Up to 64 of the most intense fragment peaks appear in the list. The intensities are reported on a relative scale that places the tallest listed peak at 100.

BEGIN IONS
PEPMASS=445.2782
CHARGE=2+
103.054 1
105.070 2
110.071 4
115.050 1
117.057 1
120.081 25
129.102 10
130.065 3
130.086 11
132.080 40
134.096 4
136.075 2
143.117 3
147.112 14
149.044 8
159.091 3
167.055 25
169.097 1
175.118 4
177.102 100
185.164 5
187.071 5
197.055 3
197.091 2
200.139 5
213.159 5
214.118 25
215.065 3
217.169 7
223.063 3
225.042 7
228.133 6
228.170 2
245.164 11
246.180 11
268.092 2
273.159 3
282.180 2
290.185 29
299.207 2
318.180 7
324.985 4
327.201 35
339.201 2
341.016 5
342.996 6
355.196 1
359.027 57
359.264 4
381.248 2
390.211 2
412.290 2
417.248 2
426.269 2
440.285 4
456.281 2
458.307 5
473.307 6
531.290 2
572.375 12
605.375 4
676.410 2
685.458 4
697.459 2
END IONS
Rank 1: [+57.0215]-FLVNLVK, probability 0.90
Modified residues: carbamidomethylation on the N-terminus
Molecular formula: C43H72N10O10
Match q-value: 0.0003
Protein: Afamin (Afm, P36953)
Location: 550-556
Annotated peaks:
F immonium	120.081
y1-18	129.102
y1-17	130.086
y1	147.112
a1	177.102
y2-18	228.170
y2	246.180
a2	290.185
b2	318.180
internal LVN	327.201
y3	359.264
b3	417.248
internal VNLV	426.269
internal LVNL	440.285
y4-17	456.281
y4	473.307
b4	531.290
y5	572.375
y6	685.458

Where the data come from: The sample derives from Rattus norvegicus. Sample details: method: nanoLC-MS/MS, data-dependent acquisition, label-free. Digestion: trypsin.